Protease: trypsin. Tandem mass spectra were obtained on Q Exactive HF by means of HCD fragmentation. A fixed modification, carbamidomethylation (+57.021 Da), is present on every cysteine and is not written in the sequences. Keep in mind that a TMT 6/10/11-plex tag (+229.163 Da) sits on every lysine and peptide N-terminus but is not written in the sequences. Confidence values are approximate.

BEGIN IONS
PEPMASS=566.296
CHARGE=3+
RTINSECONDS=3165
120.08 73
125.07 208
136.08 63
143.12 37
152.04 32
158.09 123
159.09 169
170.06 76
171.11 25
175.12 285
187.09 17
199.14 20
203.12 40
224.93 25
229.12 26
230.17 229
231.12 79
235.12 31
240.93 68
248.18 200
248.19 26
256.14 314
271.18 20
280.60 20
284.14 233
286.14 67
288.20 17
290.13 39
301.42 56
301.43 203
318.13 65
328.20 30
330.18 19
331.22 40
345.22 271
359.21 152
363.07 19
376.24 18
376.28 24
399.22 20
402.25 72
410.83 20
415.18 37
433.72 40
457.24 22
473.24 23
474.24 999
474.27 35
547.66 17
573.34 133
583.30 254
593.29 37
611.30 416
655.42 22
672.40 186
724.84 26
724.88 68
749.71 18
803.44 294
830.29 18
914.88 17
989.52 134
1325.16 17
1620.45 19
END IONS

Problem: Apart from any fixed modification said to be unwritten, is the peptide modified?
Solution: No.

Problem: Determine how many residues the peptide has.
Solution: The peptide is 12 residues long.

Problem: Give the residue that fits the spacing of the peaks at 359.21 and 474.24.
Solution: It works out to 115.03, which fits aspartate (D) (residue mass 115.03).

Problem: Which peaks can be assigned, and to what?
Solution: y1 at 175.12, y2 at 288.20, y3 at 345.22, y4 at 474.27, y5 at 573.34, y6 at 672.40, y7 at 803.44, y8 at 989.52, b1 at 359.21, b2 at 474.24, b3 at 611.30, y1-NH3 at 158.09, y2-NH3 at 271.18, y3-NH3 at 328.20, y4-NH3 at 457.24, b3-H2O at 593.29, a1 at 331.22, a3 at 583.30, internal GI-CO at 143.12, internal GI at 171.11, internal VV at 199.14, internal MV-CO at 203.12, internal VE at 229.12, internal MV at 231.12, internal HP at 235.12, internal PW-CO at 256.14, internal PW at 284.14, internal VEG at 286.14, internal WM-CO at 290.13, internal WM at 318.13, internal MVV at 330.18, internal VEGI at 399.22, internal PWM at 415.18, imm W at 159.09, intact tag at 230.17

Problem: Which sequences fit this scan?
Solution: EDHPWMVVEGIR
Assignment confidence: high